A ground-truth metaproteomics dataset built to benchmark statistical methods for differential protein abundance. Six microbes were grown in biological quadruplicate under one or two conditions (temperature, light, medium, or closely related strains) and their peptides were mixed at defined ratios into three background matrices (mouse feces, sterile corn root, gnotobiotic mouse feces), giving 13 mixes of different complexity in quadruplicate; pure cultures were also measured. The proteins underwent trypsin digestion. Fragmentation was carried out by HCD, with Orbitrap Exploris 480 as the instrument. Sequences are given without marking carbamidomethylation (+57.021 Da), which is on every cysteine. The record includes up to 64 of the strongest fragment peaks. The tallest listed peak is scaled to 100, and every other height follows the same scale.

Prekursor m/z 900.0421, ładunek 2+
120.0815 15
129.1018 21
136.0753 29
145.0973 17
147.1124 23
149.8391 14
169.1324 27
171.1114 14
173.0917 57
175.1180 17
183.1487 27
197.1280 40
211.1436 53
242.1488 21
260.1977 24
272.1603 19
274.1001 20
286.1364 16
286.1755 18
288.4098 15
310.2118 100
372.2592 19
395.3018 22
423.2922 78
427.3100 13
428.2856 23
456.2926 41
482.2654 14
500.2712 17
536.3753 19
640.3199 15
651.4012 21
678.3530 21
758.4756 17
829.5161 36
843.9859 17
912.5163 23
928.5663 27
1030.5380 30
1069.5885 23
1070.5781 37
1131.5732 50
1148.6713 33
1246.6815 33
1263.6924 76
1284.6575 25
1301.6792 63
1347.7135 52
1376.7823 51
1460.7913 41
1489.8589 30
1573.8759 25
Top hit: IPVLIDGYVATAAAAILK (secure)
Modified residues: none
Calculated mass: 1798.0604 Da
Mass error: +5.1 ppm
Matched intensity: 52%
Cleavages seen: 10 of 17
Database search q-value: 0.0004
Precursor neutral mass: 1798.070 Da
Order not shown by the fragments: I1-P2, G7-Y8, T11-I16
Marked peaks: b3 = 310.2118 | b4 = 423.2922 | y13 = 1263.6924 | b2 = 211.1436 | y14 = 1376.7823 | internal PV = 197.1280 | y9 = 829.5161 | y12 = 1148.6713 | y13-NH3 = 1246.6815 | y15 = 1489.8589 | Imm-Y = 136.0753 | internal PV-CO = 169.1324 | y10 = 928.5663 | a2 = 183.1487 | y2 = 260.1977 | y1 = 147.1124 | a4 = 395.3018 | y1-H2O = 129.1018 | b6 = 651.4012 | b5 = 536.3753 | internal VAT = 272.1603 | y8 = 758.4756 | internal VA = 171.1114
Probably co-isolated: TALQNAASVASLLITTEAM(ox)IAELPKK (3+, m/z 900.83): b2 = 173.0917 | b3 = 286.1755 | y3 = 372.2592 | y12 = 1347.7135 | y13 = 1460.7913 | y14 = 1573.8759